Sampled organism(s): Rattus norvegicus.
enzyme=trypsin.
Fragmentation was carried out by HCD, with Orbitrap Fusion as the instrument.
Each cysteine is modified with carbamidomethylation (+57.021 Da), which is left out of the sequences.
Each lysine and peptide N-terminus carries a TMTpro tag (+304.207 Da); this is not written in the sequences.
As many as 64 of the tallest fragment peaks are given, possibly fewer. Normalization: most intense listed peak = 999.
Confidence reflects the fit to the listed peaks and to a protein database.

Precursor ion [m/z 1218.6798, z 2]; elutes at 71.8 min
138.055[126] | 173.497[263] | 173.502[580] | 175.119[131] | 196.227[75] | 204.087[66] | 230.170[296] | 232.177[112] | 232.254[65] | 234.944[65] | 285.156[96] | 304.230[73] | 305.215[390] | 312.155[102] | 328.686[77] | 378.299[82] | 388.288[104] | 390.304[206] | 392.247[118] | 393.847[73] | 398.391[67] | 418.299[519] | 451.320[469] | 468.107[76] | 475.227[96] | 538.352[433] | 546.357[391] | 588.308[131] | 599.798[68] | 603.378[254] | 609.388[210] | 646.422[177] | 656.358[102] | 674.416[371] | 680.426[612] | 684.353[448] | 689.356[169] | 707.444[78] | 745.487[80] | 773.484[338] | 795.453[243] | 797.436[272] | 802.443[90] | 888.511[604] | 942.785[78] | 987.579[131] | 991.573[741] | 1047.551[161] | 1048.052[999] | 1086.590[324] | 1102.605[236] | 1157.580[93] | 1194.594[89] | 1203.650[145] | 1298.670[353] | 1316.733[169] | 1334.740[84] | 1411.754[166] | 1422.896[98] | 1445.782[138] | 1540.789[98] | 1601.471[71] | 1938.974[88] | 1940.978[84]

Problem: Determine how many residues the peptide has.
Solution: It has 18 residues.

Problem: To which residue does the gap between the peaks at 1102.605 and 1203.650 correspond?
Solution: The gap amounts to 101.045; the matching residue is threonine (T) at residue mass 101.048.

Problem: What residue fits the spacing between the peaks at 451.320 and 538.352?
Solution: The residue mass of serine (S) is 87.032, which matches the gap of 87.032.

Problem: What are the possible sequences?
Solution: LQGAVDVDTLEPVDAASK (0.99)

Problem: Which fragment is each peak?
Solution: 991.573 -> y7, 680.426 -> y4, 888.511 -> b6, 418.299 -> b1, 451.320 -> y1, 538.352 -> y2, 546.357 -> b2, 305.215 -> tag ion, 674.416 -> b4, 773.484 -> b5, 603.378 -> b3, 795.453 -> y5, 1102.605 -> b8, 609.388 -> y3, 390.304 -> a1, 646.422 -> a4, 1316.733 -> b10, 1203.650 -> b9, 1445.782 -> b11, 987.579 -> b7, 312.155 -> int. PVD, 1334.740 -> y10, 745.487 -> a5

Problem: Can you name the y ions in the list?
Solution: y1, y2, y3, y4, y5, y7 and y10.

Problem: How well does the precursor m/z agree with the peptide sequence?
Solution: With a calculated m/z of 1218.6775, the error comes to +1.9 ppm.

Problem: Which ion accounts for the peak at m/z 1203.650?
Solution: At m/z 1203.650: b9, corresponding to the first 9 residues (LQGAVDVDT), charge 1+.

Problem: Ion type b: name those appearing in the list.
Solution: b1, b2, b3, b4, b5, b6, b7, b8, b9, b10 and b11.